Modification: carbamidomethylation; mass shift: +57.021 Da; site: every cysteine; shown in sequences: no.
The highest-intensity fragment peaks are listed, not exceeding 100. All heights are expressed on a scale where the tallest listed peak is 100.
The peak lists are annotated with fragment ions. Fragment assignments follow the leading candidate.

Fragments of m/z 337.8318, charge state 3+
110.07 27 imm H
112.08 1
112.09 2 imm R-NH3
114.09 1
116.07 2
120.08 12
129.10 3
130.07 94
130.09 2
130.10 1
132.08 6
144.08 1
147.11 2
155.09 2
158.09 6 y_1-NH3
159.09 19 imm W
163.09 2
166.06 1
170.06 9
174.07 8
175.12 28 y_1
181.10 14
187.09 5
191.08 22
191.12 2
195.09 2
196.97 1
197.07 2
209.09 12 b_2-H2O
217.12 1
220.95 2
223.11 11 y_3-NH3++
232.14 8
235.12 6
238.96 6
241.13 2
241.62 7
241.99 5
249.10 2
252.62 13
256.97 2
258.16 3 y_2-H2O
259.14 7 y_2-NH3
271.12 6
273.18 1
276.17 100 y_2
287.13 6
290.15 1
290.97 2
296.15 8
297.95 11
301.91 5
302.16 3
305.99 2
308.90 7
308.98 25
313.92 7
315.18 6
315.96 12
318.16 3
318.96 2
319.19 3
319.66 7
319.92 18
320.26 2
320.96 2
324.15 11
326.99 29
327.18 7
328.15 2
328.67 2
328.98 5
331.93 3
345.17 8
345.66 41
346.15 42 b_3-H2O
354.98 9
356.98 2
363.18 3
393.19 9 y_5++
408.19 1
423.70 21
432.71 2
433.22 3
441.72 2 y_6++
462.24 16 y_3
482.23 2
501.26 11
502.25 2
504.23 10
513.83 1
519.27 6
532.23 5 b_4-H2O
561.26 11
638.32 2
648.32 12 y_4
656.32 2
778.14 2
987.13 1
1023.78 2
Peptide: EPHWWTR, very strong
PTMs: none
Elemental formula: C48H62N14O11
Calculated mass: 1010.4722 Da
Precursor error: +1.3 ppm
Backbone bonds with an ion: 6 of 6
Neutral mass: 1010.474 Da
Stretches of unproven order: none

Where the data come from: Biological source: Homo sapiens. Cleavage enzyme: trypsin. Fragmentation mode: HCD.